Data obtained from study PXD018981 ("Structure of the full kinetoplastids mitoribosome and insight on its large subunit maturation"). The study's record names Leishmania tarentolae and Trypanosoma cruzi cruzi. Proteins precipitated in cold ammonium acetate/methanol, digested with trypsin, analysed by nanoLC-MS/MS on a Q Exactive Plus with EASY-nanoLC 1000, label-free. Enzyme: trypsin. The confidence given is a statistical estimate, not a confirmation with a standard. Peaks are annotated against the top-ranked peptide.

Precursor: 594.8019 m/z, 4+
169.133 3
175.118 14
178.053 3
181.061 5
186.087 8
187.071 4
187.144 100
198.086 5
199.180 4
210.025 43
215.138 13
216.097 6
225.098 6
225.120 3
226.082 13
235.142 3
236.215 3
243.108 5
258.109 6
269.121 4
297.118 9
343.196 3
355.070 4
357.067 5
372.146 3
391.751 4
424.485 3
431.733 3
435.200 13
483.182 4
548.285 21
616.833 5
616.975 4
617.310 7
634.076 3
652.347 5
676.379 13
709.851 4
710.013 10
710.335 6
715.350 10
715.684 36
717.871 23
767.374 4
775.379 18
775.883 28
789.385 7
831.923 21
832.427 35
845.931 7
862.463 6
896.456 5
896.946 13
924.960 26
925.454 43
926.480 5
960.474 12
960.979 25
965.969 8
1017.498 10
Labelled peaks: 175.118: y1; 186.087: internal NA; 187.071: internal GE; 187.144: a2; 215.138: b2; 243.108: internal QN; 258.109: internal AGE; 343.196: b3; 431.733: y6++; 435.200: y3; 548.285: y4; 616.833: y9++; 616.975: y15+++; 617.310: y15+++ isotope; 652.347: y10++; 676.379: y5; 717.871: y11++; 775.379: y12++; 775.883: y12++ isotope; 831.923: y13++; 832.427: y13++ isotope; 862.463: y6; 896.456: y14++; 924.960: y15++; 925.454: y15++ isotope; 960.474: y16++; 960.979: y16++ isotope; 1017.498: y17++
Putative IDs:
1. TLQNAGELDMARDVWKIMER	99%
PTMs: none
Elemental formula: C101H166N30O32S2
Theoretical neutral mass: 2375.1726 Da
Matched intensity: 66%
Cleavages seen: 15 of 19
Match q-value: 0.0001
Measured neutral mass: 2375.178 Da
Order not fixed by the main ion series: T1-L2, R12-V14, M18-E19